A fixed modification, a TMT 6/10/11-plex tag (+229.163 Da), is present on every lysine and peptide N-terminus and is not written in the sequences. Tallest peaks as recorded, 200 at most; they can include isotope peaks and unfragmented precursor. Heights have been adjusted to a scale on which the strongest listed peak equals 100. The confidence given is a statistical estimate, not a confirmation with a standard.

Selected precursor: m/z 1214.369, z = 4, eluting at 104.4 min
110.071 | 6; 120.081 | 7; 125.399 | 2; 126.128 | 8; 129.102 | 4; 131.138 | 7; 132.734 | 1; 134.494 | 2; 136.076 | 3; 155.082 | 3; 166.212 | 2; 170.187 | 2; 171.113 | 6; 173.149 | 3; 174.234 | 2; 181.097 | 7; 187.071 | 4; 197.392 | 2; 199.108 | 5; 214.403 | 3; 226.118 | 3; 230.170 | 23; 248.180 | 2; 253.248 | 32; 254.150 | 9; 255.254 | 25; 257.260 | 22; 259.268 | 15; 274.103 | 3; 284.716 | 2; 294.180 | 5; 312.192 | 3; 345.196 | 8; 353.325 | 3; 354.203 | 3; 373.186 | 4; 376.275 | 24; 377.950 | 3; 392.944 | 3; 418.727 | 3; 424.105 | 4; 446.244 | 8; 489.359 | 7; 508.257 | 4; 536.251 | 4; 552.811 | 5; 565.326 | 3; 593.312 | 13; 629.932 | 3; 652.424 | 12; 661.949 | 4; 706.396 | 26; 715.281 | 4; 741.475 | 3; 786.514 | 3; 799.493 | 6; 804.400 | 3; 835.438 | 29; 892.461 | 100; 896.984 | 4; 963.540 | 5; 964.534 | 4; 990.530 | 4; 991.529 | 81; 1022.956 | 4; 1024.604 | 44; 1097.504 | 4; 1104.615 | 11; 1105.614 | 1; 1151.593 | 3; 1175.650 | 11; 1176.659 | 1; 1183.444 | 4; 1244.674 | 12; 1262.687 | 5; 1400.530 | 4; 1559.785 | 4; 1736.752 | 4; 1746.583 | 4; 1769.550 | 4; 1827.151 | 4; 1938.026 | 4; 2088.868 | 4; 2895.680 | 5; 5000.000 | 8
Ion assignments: 376.275 (y1) | 489.359 (y2) | 652.424 (y3) | 799.493 (y4) | 1024.604 (y7) | 345.196 (b1) | 446.244 (b2) | 593.312 (b3) | 706.396 (b4) | 835.438 (b5) | 892.461 (b6) | 991.529 (b7) | 1104.615 (b8) | 1175.650 (b9) | 1262.687 (b10) | 1244.674 (b10-H2O) | 963.540 (a7) | 155.082 (int PG) | 171.113 (int LG) | 181.097 (int PT-H2O) | 187.071 (int EG) | 199.108 (int PT) | 226.118 (int PGA) | 274.103 (int GES) | 294.180 (int LPT-H2O) | 312.192 (int LPT) | 373.186 (int PGAF) | 536.251 (int PGAFY) | 110.071 (imm H) | 120.081 (imm F) | 136.076 (imm Y) | 230.170 (cleaved tag) | 126.128 (tag reporter) | 131.138 (tag reporter) | 1105.614 (b8 M+1) | 1176.659 (b9 M+1)
Best hit: DTFLEGVLASLPTLGAGESAFNIHFEWDHEM[Oxidation]GIPGAFYIK (90%)
PTMs: oxidation on M31; Elemental formula: C220[13C]8H335N49[15N]2O64S; Matched intensity: 67%; Residues whose order the peaks leave open: L11-I33, P34-A36

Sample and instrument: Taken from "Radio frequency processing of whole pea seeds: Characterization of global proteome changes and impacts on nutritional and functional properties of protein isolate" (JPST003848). Sample: Lathyrus oleraceus subsp. oleraceus. Sample conditions: material: seed protein isolate. Proteins were digested with trypsin. Acquired on Q Exactive.